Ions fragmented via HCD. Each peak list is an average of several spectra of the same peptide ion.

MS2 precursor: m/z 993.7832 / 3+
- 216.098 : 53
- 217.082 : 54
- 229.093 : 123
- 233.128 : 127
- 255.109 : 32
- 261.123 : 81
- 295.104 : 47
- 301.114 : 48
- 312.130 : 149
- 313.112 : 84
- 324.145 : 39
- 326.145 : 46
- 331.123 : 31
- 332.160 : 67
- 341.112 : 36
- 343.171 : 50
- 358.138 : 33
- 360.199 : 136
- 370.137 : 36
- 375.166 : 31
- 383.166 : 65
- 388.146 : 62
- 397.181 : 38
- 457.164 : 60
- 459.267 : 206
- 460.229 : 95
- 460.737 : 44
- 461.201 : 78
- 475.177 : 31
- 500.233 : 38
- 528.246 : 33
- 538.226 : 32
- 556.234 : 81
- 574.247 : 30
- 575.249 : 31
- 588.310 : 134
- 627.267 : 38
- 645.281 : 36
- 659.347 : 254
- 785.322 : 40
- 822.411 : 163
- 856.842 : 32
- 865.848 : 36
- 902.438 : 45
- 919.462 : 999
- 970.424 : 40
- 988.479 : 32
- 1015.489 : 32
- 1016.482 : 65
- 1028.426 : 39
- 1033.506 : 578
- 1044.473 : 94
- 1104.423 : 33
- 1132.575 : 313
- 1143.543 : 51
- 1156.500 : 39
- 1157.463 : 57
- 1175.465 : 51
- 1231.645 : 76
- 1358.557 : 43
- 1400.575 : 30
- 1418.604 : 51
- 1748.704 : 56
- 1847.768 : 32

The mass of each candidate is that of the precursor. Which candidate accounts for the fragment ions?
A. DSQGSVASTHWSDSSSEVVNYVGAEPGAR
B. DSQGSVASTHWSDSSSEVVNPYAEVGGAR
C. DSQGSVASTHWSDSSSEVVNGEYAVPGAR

B: DSQGSVASTHWSDSSSEVVNPYAEVGGAR.

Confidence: very high, 99%
Annotated peaks: y4 (360.199); y5 (459.267); y6 (588.310); y7 (659.347); y8 (822.411); y9 (919.462); y10 (1033.506); y11 (1132.575); y12 (1231.645); b3 (331.123); b4 (388.146); b5 (475.177); b6 (574.247); b7 (645.281); b10 (970.424); b11 (1156.500); b13 (1358.557); b17 (1748.704); b18 (1847.768); y4-NH3 (343.171); y9-NH3 (902.438); y10-H2O (1015.489); y10-NH3 (1016.482); b3-H2O (313.112); b4-H2O (370.137); b5-H2O (457.164); b6-H2O (556.234); b7-H2O (627.267); b17-H2O++ (865.848); internal-SQ (216.098); internal-SE (217.082); internal-PY-CO (233.128); internal-PY (261.123); internal-HW (324.145); internal-STH (326.145); internal-PYA (332.160); internal-NPY (375.166); internal-ASTH (397.181); internal-PYAE (461.201)